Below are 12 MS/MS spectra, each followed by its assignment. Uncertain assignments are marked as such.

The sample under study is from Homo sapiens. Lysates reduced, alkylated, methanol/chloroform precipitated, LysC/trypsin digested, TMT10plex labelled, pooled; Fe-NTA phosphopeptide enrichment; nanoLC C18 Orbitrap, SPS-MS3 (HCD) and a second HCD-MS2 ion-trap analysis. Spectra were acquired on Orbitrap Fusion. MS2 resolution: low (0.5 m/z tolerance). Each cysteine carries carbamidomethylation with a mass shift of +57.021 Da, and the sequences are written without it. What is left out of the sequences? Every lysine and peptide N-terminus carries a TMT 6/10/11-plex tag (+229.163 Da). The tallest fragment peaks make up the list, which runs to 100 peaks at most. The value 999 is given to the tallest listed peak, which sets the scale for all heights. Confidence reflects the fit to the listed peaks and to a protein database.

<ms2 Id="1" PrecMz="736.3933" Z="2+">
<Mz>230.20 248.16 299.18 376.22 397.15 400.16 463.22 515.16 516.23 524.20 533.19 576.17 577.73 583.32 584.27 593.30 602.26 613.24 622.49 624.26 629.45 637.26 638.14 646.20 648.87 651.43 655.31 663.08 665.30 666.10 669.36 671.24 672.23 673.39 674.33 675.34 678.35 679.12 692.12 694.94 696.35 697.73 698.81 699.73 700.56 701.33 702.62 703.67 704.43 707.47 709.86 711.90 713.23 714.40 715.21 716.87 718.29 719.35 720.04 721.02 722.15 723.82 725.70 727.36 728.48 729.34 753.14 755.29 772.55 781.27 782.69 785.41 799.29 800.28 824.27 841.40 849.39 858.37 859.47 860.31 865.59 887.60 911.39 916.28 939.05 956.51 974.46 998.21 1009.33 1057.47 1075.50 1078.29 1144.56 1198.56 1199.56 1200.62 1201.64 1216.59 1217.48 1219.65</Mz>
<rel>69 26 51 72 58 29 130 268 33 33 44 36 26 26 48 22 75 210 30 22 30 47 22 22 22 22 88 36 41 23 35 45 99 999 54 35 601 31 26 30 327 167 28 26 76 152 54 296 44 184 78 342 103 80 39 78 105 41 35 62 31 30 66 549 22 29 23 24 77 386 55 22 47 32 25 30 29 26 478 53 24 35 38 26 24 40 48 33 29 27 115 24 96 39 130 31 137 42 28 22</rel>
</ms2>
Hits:
1. S[+79.9663]TDSVPISK: 0.98
Calculated mass: 1470.7737 Da; Protein match: Transforming acidic coiled-coil-containing protein 2 (TACC2, O95359); Location: 2072-2080
Explained peaks: y(1) (376.22), y(2) (463.22), y(4) (673.39), y(6) (859.47), y(7) (974.46), y(8) (1075.50), b(1) (397.15), b(3) (613.24), b(5) (799.29), b(7) (1009.33), y(4)-H2O (655.31), y(7)-H2O (956.51), b(2)-H3PO4 (400.16), b(3)-H3PO4 (515.16), b(4)-H3PO4 (602.26), b(5)-H3PO4 (701.33), b(5)-H2O (781.27), b(7)-H3PO4 (911.39), a(4) (672.23), p-H2O++ (727.36), b(3)-H3PO4 isotope (516.23), y(4) isotope (674.33), y(6) isotope (860.31)

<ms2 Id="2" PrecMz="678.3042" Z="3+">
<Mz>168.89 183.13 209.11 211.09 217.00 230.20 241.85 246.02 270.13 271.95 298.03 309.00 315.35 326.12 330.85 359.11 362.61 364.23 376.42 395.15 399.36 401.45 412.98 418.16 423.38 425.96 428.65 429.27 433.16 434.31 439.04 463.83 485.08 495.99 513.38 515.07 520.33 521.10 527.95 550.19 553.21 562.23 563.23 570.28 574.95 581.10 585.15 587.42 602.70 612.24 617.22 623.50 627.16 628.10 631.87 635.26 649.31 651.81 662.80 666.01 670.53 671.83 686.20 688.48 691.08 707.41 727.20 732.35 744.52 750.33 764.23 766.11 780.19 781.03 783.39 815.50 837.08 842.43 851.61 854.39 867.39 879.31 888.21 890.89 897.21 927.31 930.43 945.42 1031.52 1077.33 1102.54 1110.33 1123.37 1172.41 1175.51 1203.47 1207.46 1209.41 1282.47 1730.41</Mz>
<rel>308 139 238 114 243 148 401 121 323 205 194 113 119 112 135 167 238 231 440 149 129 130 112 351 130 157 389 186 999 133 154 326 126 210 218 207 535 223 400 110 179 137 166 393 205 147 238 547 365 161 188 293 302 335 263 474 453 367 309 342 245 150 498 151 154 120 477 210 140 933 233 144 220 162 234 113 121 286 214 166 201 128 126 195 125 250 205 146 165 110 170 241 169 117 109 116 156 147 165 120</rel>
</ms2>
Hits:
1. IEDVGS[+79.9663]DEEDDSGK: 0.99
Calculated mass: 2031.8927 Da
Explained peaks: y(1) (376.42), y(2) (433.16), y(3) (520.33), y(4) (635.26), y(5) (750.33), y(6) (879.31), y(8) (1123.37), y(8)++ (562.23), b(3) (587.42), b(4) (686.20), b(7)++ (513.38), y(1)-NH3 (359.11), y(4)-H2O (617.22), b(13)-H3PO4++ (780.19), a(1) (315.35), y(5)-H2O or y(12)-H3PO4++ (732.35), y(2) isotope (434.31)

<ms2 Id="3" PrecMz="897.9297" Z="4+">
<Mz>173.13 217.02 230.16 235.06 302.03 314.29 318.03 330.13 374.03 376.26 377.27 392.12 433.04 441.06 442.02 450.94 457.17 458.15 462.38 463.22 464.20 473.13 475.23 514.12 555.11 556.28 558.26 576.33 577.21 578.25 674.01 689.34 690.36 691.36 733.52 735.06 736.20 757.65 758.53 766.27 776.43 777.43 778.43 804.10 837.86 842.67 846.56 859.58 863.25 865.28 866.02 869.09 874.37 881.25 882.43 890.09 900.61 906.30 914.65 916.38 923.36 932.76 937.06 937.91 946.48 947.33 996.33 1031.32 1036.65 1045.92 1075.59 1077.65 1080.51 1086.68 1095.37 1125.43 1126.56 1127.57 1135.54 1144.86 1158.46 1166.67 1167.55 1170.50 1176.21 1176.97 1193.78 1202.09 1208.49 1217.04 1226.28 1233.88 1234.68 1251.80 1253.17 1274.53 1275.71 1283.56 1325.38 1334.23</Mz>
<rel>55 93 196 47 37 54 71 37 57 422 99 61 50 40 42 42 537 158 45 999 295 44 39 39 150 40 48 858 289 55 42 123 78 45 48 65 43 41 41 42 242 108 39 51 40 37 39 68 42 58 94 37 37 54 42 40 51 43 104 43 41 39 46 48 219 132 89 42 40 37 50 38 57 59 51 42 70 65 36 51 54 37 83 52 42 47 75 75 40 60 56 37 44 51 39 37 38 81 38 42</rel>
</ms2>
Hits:
1. SGT[+79.9663]PTQDEM[+15.9949]M[+15.9949]DKPTSSSVDTM[+15.9949]SLLSK: 0.90
Calculated mass: 3587.6902 Da; Protein match: Regulation of nuclear pre-mRNA domain-containing protein 2 (RPRD2, Q5VT52); Location: 730-755
Explained peaks: y(1) (376.26), y(2) (463.22), y(3) (576.33), y(4) (689.34), y(5) (776.43), b(3) (555.11), b(6) (881.25), b(7) (996.33), b(8) (1125.43), y(3)-H2O (558.26), b(3)-H3PO4 (457.17), y(1) isotope (377.27), b(3)-H3PO4 isotope (458.15), y(2) isotope (464.20), b(3) isotope (556.28), y(3) isotope (577.21), y(5) isotope (777.43)

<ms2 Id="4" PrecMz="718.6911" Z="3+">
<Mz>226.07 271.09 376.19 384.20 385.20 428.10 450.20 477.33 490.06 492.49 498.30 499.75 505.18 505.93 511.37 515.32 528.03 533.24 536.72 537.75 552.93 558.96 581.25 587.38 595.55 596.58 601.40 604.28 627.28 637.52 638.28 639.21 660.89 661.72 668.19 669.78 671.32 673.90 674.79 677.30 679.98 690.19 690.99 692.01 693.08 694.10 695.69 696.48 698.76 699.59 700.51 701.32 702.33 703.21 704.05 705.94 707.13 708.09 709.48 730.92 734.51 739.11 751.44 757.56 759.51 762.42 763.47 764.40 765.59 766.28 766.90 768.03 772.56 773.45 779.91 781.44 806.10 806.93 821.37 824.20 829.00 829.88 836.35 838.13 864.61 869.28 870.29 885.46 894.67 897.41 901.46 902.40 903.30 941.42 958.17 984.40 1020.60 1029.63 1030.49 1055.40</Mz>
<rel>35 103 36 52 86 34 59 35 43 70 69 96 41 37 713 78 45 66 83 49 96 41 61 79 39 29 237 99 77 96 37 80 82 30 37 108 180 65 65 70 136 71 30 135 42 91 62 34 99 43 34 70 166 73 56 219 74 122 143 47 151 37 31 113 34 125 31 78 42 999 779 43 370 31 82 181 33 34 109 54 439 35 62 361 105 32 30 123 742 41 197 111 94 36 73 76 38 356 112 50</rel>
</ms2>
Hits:
1. SFS[+79.9663]APATQAYGHEIPLR: 0.65
2. S[+79.9663]FSAPATQAYGHEIPLR: 0.30
3. SFSAPAT[+79.9663]QAYGHEIPLR: 0.05
Protein match: Tensin-1 (TNS1, Q9HBL0); Location: 1150-1166
Explained peaks for the leading candidate: y(3) (385.20), y(4) (498.30), y(5) (627.28), y(7) (821.37), y(8) (984.40), y(14)++ (762.42), b(4) (702.33), b(13)++ (829.00), y(2)-NH3 (271.09), b(3)-H3PO4 (533.24), b(4)-H3PO4 (604.28), b(5)-H3PO4 (701.32), b(5)-H2O (781.44), b(6)-H3PO4 (772.56), b(9)-H3PO4++ (536.72), b(13)-H3PO4++ (779.91), b(16)-H3PO4++ (941.42), b(4) isotope (703.21), b(6)-H3PO4 isotope (773.45)

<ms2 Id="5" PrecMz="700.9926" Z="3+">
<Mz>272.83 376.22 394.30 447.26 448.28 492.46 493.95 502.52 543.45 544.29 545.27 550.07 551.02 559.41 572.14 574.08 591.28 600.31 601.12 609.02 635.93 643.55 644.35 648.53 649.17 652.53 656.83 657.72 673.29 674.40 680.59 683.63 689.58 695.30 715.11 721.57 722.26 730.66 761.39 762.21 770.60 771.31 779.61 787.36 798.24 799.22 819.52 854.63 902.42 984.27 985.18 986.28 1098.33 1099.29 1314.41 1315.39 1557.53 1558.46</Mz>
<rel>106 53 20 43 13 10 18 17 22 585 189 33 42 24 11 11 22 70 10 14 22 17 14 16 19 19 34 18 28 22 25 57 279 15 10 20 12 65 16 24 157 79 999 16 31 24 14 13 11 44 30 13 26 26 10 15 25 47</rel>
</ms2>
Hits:
1. SAS[+79.9663]DQWNTDNEPAK: 0.65
2. S[+79.9663]ASDQWNTDNEPAK: 0.30
Protein match: Ephexin-1 (NGEF, Q8N5V2); Location: 16-29
Explained peaks for the leading candidate: y(1) (376.22), y(2) (447.26), y(3) (544.29), y(3)++ (272.83), y(4) (673.29), y(5)++ (394.30), y(6) (902.42), y(8)++ (559.41), b(5) (798.24), b(6) (984.27), b(7) (1098.33), b(8)++ (600.31), b(9) (1314.41), b(11) (1557.53), b(11)++ (779.61), b(8)-H2O++ (591.28), b(11)-H2O++ or b(11)-NH3++ (770.60), y(2) isotope (448.28), y(3) isotope (545.27), b(6) isotope (985.18)

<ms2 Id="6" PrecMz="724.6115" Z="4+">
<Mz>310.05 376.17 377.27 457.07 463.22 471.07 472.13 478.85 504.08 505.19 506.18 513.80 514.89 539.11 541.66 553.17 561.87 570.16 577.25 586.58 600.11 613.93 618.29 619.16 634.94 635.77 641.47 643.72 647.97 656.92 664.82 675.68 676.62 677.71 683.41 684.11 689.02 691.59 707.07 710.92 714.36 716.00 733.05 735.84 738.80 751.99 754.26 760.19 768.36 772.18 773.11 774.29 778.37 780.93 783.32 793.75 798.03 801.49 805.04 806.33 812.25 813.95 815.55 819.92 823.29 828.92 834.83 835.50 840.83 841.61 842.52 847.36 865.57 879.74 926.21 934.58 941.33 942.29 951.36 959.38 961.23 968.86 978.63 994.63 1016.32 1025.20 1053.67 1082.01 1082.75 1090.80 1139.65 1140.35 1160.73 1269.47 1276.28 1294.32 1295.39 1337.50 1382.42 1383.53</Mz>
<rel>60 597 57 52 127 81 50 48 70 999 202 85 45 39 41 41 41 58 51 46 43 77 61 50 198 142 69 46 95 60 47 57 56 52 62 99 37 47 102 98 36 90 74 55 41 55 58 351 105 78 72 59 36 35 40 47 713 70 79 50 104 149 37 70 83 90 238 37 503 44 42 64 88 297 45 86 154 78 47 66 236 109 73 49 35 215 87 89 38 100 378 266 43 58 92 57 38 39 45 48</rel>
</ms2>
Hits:
1. SGT[+79.9663]TWVSQILDM[+15.9949]IYQGGDLEK: 0.40
2. SGTT[+79.9663]WVSQILDM[+15.9949]IYQGGDLEK: 0.35
3. S[+79.9663]GTTWVSQILDM[+15.9949]IYQGGDLEK: 0.25
Explained peaks for the leading candidate: y(1) (376.17), y(2) (505.19), y(3) (618.29), y(6) (847.36), y(14)++ (934.58), b(6) (941.33), b(9) (1269.47), b(12)++ (823.29), b(13)++ (879.74), b(14)++ (961.23), b(15)++ (1025.20), b(16)++ (1053.67), b(17)++ (1082.01), b(18)++ (1139.65), b(18)-H3PO4++ (1090.80), y(12)++ or b(12)-H2O++ (813.95), y(1) isotope (377.27), y(2) isotope (506.18), b(6) isotope (942.29)

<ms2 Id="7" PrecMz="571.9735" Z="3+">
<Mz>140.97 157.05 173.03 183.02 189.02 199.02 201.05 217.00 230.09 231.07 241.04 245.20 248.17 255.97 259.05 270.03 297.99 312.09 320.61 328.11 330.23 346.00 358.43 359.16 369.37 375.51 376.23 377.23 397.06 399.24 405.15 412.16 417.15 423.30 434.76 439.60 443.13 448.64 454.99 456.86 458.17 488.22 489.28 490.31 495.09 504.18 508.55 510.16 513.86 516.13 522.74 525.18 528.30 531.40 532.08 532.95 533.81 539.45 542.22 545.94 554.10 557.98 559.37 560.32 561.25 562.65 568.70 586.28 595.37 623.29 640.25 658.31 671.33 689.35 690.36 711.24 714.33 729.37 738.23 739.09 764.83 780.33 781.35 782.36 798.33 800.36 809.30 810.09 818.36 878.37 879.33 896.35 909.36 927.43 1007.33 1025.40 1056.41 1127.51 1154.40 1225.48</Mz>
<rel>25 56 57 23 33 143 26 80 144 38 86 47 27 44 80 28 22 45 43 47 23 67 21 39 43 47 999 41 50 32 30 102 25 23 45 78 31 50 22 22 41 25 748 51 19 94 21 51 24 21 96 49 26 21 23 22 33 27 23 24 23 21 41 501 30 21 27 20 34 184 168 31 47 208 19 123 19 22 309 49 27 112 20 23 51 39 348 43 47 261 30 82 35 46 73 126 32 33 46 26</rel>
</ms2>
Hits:
1. S[+79.9663]LLDASEEAIK: 0.99
Calculated mass: 1712.9003 Da; Protein match: Vinculin (VCL, P18206); Location: 721-731
Explained peaks: y(1) (376.23), y(2) (489.28), y(3) (560.32), y(4) (689.35), y(5) (818.36), b(1) (397.06), b(1)++ (199.02), b(2) (510.16), b(3) (623.29), b(4) (738.23), b(5) (809.30), b(5)++ (405.15), b(6) (896.35), b(7) (1025.40), b(8) (1154.40), b(9) (1225.48), y(1)-NH3 (359.16), y(4)-H2O (671.33), b(2)-H3PO4 (412.16), b(4)-H3PO4 (640.25), b(6)-H2O (878.37), b(7)-H3PO4 (927.43), b(7)-H2O++ (504.18), b(9)-H3PO4 (1127.51), y(1) isotope (377.23), y(2) isotope (490.31), y(3) isotope (561.25), y(4) isotope (690.36), b(4) isotope (739.09), b(6)-H2O isotope (879.33)

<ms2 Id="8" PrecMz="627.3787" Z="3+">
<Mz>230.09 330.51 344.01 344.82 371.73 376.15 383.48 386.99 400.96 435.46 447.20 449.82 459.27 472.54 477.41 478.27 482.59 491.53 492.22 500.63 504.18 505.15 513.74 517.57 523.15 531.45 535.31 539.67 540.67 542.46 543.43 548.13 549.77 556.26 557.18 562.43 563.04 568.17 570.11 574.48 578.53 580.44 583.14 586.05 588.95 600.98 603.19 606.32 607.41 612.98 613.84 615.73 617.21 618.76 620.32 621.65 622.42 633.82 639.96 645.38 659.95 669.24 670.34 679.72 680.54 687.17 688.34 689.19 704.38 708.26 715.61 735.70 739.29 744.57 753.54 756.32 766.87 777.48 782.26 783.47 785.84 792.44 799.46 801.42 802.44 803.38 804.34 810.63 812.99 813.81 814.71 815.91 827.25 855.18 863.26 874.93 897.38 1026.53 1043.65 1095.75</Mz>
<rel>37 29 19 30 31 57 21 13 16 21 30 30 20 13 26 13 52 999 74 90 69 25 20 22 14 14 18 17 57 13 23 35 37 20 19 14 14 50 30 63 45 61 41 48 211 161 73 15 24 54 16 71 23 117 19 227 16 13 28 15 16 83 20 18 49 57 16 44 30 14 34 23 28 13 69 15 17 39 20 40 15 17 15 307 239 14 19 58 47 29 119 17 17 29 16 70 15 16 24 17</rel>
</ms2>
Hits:
1. TKPLT[+79.9663]PSIGAK: 0.95
Calculated mass: 1879.1152 Da; Protein match: Cyclin-dependent kinase 13 (CDK13, Q14004); Location: 584-594
Explained peaks: y(1) (376.15), y(2) (447.20), y(3) (504.18), y(4) (617.21), y(5) (704.38), y(6) (801.42), b(6)++ (588.95), b(8)-H3PO4++ (639.96), y(7)++ or b(5)-H3PO4++ (491.53), p-H2O+++ (621.65), y(3) isotope (505.15)

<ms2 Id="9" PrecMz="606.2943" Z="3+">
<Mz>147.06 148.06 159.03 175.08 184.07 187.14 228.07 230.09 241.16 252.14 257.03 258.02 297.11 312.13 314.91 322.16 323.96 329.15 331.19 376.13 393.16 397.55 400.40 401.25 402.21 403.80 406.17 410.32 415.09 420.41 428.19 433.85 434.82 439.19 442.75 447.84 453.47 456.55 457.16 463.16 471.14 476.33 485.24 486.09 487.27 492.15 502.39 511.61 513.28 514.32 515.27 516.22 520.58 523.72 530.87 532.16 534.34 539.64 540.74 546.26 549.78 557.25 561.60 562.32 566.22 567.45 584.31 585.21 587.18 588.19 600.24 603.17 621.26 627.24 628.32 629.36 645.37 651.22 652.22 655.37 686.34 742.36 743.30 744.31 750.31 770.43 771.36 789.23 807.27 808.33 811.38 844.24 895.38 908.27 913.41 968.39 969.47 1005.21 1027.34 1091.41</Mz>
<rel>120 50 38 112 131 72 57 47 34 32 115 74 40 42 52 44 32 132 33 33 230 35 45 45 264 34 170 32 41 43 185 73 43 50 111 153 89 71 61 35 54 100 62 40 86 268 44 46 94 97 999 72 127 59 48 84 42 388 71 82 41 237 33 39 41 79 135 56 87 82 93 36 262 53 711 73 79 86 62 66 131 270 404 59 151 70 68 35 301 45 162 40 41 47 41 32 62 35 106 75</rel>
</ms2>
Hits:
1. TALINS[+79.9663]TGEEVAM[+15.9949]R: 0.95
2. TALINST[+79.9663]GEEVAM[+15.9949]R: 0.05
Calculated mass: 1815.8641 Da; Protein match: Prelamin-A/C (LMNA, P02545); Location: 528-541
Explained peaks for the leading candidate: y(1) (175.08), y(2) (322.16), y(3) (393.16), y(4) (492.15), y(5) (621.26), y(6) (750.31), y(7) (807.27), y(8) (908.27), b(1) (331.19), b(2) (402.21), b(3) (515.27), b(4) (628.32), b(5) (742.36), y(10)-H3PO4 (1091.41), y(10)-H3PO4++ (546.26), b(6)-H3PO4 (811.38), b(8)-H3PO4 (969.47), b(8)-H3PO4++ (485.24), b(9)-H3PO4++ (549.78), a(3) (487.27), p-H2O+++ (600.24), b(3) isotope (516.22), b(4) isotope (629.36), y(7) isotope (808.33)

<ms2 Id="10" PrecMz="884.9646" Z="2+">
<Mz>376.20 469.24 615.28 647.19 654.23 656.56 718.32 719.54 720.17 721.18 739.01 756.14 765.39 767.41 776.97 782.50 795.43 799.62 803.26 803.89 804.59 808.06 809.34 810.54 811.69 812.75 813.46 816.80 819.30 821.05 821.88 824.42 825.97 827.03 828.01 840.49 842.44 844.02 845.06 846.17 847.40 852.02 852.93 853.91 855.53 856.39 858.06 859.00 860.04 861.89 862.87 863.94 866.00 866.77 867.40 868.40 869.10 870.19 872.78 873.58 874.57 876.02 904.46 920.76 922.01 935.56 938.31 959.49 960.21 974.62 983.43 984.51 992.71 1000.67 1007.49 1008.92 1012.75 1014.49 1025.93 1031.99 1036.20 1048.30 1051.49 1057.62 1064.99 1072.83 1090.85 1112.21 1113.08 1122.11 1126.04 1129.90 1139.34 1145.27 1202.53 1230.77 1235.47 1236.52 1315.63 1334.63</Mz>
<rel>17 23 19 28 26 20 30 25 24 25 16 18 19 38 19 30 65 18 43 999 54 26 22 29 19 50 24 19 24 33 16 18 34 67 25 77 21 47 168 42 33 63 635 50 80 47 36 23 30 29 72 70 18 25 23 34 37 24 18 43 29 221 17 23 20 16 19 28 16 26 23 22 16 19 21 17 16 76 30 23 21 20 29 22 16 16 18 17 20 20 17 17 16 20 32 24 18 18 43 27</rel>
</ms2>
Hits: unidentified

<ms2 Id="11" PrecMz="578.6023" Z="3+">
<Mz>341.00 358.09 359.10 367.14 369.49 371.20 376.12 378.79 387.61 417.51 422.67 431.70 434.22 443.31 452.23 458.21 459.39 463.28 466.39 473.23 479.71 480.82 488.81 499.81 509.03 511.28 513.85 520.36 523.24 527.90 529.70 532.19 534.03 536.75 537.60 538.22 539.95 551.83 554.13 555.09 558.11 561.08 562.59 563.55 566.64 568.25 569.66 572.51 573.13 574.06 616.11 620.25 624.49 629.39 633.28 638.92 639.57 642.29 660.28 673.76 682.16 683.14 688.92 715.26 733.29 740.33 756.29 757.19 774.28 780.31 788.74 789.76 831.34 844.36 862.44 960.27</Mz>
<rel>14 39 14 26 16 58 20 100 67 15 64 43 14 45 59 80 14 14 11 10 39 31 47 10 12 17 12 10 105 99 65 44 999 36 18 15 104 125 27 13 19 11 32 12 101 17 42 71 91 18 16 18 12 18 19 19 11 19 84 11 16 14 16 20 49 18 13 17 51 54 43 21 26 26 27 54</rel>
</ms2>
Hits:
1. FSSS[+79.9663]IENSDSPVR: 0.35
2. FSS[+79.9663]SIENSDSPVR: 0.35
3. FS[+79.9663]SSIENSDSPVR: 0.30
Protein match: Supervillin (SVIL, O95425); Location: 911-923
Explained peaks for the leading candidate: y(3) (371.20), y(4) (458.21), y(5) (573.13), y(6) (660.28), y(7) (774.28), y(7)++ (387.61), y(8)++ (452.23), b(5) (831.34), b(6) (960.27), b(12)++ (780.31), y(7)-H2O++ (378.79), b(5)-H3PO4 (733.29), b(6)-H3PO4 (862.44), b(6)-H3PO4++ (431.70), b(7)-H3PO4++ (488.81), b(8)-H3PO4++ (532.19), a(3) (523.24), y(4) isotope (459.39), y(5) isotope (574.06)

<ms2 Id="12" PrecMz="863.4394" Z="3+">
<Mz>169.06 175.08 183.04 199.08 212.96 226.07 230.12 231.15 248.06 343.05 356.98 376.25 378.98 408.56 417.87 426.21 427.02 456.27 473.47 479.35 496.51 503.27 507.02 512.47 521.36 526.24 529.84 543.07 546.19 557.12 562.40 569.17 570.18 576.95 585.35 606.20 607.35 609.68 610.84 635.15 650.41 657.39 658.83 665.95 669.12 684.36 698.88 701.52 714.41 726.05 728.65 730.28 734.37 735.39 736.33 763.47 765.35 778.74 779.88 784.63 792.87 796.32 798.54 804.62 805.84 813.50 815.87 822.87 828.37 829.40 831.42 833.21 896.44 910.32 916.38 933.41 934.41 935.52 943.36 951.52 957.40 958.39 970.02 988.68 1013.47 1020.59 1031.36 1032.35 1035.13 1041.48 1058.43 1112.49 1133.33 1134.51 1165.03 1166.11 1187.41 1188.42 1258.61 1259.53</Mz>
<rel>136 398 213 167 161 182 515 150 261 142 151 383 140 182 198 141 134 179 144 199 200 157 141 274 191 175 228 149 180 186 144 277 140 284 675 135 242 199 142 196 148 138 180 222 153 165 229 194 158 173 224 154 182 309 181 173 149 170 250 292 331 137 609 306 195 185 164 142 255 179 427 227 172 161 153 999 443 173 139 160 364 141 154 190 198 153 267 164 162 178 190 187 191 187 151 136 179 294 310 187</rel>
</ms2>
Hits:
1. LLEENETEAVTVPTPS[+79.9663]PTPVR: 0.80
2. LLEENETEAVTVPTPSPT[+79.9663]PVR: 0.15
Protein match: BAR/IMD domain-containing adapter protein 2-like 1 (BAIAP2L1, Q9UHR4); Location: 399-419
Explained peaks for the leading candidate: y(1) (175.08), y(5) (569.17), y(6) (736.33), y(7) (833.21), y(8) (934.41), y(9) (1031.36), y(12)++ (665.95), y(13)++ (701.52), b(2) (456.27), b(3) (585.35), b(4) (714.41), b(5) (828.37), b(6) (957.40), b(9) (1258.61), y(7)-H3PO4 (735.39), y(8)-H2O (916.38), y(9)-H3PO4 (933.41), y(9)-H2O (1013.47), b(7)-NH3 (1041.48), y(5) isotope (570.18), y(8) isotope (935.52), b(6) isotope (958.39), y(9) isotope (1032.35), b(9) isotope (1259.53)